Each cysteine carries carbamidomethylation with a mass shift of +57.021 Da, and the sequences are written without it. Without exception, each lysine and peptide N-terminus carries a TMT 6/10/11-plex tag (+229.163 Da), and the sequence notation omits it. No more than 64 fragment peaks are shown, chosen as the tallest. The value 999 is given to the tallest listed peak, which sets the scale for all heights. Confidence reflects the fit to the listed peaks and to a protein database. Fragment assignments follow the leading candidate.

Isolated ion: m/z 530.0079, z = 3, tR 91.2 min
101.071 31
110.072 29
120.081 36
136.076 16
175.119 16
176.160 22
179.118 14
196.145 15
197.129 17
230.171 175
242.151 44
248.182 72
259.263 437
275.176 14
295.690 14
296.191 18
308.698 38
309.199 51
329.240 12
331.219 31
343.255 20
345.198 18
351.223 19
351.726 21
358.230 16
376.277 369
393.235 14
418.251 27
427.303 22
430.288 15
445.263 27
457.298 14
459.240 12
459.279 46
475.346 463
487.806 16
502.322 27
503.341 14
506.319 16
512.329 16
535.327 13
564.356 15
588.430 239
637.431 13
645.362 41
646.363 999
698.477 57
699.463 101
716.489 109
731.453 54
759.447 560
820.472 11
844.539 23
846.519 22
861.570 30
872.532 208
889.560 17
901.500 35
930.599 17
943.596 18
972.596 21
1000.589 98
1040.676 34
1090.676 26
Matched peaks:
376.277,y1
475.346,y2
588.430,y3
716.489,y4
331.219,b1
418.251,b2
646.363,b4
759.447,b5
872.532,b6
1000.589,b7
698.477,y4-18
699.463,y4-17
503.341,a3
731.453,a5
844.539,a6
972.596,a7
242.151,int(LQ)
101.071,immonium Q
230.171,intact tag
Possible sequences:
* TSLDILQIVK (99%)
Molecular formula: C67[13C]8H132N14[15N]2O20; Cleavages seen: 8 of 9; Taxon: Bacillus subtilis; Measured neutral mass: 1587.002 Da; Residues whose order the peaks leave open: L3-D4

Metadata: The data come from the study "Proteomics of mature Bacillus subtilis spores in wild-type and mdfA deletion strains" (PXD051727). Sample organism: Bacillus subtilis PY79. Experimental condition: strain: PY79; material: mature spores; extract: high pH reversed-phase peptide fraction; fraction: 6. Protease: trypsin. Acquisition instrument: Orbitrap Fusion.